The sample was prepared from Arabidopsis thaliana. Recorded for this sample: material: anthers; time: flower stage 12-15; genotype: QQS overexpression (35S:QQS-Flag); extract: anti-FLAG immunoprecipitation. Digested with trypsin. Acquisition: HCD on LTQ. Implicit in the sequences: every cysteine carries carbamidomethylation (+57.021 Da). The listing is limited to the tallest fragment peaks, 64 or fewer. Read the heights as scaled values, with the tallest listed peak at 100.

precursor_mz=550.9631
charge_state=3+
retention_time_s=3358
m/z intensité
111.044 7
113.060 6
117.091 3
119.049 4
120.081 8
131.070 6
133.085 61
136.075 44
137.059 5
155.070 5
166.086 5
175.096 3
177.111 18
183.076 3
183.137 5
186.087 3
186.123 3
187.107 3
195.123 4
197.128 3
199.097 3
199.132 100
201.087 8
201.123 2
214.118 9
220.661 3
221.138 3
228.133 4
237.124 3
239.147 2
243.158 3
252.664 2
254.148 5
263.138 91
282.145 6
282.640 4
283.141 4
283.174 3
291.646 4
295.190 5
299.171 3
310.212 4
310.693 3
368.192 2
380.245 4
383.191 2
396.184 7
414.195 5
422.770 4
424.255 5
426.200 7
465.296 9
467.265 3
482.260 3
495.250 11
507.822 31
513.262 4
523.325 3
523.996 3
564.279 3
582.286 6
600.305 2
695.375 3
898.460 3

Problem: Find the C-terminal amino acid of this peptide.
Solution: F (phenylalanine).

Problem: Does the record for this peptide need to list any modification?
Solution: No.

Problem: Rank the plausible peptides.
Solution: EAVNVSLANLLTYPF
P(correct): 99%

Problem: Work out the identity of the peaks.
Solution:
120.081	imm(F)
136.075	imm(Y)
166.086	y1
183.076	b2-H2O
201.087	b2
263.138	y2
282.145	b3-H2O
299.171	int(LAN)
396.184	b4-H2O
414.195	b4
426.200	y3
495.250	b5-H2O
513.262	b5
582.286	b6-H2O
600.305	b6
695.375	b7-H2O
898.460	b9

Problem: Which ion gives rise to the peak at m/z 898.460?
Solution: m/z 898.460 is assigned as b9, that is, the first 9 residues (EAVNVSLAN), charge 1+.